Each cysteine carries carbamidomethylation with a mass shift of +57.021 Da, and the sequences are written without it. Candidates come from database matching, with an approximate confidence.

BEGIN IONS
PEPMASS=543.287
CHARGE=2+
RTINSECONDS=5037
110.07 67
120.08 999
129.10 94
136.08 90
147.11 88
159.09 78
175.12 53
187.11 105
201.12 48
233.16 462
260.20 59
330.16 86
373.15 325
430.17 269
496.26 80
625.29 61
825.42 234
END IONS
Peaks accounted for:
  120.08 immonium F
  233.16 a(2)
  825.42 y(6)
  129.10 y(1)-H2O
  136.08 immonium Y
  147.11 y(1)
  330.16 int. SIE
  496.26 y(3)
  159.09 immonium W
  625.29 y(4)
  201.12 int. SI
ID: LFSIEWYK 98%
Molecular formula: C55H76N10O13
Intensity explained: 73%
Backbone bonds with an ion: 4 of 7
Protein: Phosphoenolpyruvate carboxylase (ppc2, A0A3Q7HGM6)
Location: 575-582
Neutral mass: 1084.559 Da

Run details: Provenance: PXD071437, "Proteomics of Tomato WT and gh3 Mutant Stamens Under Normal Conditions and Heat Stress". Source species: Solanum lycopersicum. Sample details: strain: Micro-Tom; material: stamens from 10 mm floral buds. Enzyme used for proteolysis: trypsin. The measurements were made on Q Exactive.